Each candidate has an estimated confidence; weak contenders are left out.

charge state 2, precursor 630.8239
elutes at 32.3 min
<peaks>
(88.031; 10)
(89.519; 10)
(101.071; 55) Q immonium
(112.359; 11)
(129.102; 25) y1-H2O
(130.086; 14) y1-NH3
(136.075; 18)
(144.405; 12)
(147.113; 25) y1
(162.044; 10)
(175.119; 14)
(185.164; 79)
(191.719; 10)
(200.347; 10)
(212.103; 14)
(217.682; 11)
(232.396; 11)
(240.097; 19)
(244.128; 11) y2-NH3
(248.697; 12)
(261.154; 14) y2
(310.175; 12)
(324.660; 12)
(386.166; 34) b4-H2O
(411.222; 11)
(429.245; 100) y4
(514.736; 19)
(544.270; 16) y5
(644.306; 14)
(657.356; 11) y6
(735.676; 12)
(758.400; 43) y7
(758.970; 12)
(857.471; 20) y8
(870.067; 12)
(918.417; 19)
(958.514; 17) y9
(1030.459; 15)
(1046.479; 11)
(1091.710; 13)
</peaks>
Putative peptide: SSQTVTLDPANK [99%]
Formula: C52H89N15O21
Theoretical neutral mass: 1259.6357 Da
Matched intensity: 48%
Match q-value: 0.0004

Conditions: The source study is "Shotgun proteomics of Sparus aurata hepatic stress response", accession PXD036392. The sample was prepared from Sparus aurata. Enzyme: trypsin. Note that the instrument was Q Exactive.